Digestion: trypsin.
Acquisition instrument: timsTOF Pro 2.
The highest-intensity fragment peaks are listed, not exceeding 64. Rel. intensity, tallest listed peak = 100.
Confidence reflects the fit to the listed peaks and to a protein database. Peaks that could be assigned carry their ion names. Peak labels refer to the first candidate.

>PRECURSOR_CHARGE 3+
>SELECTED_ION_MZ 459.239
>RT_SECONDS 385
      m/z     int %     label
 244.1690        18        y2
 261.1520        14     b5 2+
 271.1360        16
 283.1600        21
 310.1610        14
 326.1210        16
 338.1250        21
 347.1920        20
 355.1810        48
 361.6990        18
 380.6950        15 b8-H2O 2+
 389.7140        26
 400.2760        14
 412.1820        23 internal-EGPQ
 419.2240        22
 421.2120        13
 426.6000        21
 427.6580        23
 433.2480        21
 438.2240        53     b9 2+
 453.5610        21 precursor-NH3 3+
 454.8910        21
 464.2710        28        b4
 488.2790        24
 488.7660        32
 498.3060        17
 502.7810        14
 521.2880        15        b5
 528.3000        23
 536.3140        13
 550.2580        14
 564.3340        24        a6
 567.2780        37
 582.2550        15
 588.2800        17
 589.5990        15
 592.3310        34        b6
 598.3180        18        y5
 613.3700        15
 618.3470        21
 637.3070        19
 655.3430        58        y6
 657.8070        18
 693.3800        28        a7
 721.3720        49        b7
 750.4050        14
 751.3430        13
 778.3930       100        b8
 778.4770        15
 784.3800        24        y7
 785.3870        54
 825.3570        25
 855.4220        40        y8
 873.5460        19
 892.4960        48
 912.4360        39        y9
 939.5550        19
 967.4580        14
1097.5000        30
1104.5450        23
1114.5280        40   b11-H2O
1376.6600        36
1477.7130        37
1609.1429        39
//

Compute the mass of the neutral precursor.
It comes to 1374.695 Da, via (m/z − 1.00728) × 3.

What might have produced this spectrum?
LRGHGAEGPQEPK - high

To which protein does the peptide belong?
EH domain-binding protein 1-like protein 1 (EHBP1L1, Q8N3D4), residues 1182 to 1194.